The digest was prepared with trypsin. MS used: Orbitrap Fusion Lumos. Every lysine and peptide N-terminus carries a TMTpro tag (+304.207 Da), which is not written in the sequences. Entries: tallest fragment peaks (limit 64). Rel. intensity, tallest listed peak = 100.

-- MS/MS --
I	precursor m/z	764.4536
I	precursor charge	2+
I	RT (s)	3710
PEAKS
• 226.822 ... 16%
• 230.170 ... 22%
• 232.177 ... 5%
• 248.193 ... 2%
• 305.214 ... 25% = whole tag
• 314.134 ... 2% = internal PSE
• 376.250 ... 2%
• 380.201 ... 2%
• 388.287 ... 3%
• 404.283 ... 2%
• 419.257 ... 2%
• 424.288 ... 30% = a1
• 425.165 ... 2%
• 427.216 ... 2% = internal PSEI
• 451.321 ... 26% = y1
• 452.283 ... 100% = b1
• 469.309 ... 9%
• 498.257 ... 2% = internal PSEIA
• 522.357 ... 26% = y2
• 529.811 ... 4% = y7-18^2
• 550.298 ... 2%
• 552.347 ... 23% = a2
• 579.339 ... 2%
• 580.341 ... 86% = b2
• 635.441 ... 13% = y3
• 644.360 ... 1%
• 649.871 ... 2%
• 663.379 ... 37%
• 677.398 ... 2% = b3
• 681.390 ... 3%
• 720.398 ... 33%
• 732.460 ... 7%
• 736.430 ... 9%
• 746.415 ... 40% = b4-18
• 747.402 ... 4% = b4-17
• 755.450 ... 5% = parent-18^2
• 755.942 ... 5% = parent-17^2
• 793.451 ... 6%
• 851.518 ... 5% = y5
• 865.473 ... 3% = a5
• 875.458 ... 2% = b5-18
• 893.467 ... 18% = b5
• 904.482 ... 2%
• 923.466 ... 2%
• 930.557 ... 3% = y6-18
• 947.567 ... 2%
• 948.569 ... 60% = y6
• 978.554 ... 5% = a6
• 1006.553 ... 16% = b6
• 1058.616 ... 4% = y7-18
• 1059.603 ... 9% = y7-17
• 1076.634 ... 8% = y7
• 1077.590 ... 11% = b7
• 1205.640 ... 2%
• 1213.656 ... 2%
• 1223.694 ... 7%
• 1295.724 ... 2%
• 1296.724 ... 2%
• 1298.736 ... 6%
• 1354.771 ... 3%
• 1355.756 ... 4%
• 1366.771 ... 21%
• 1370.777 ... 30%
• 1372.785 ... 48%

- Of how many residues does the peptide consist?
  Peptide length = 8 residues.

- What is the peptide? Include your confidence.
  FQPSEIAK
Confidence: 99%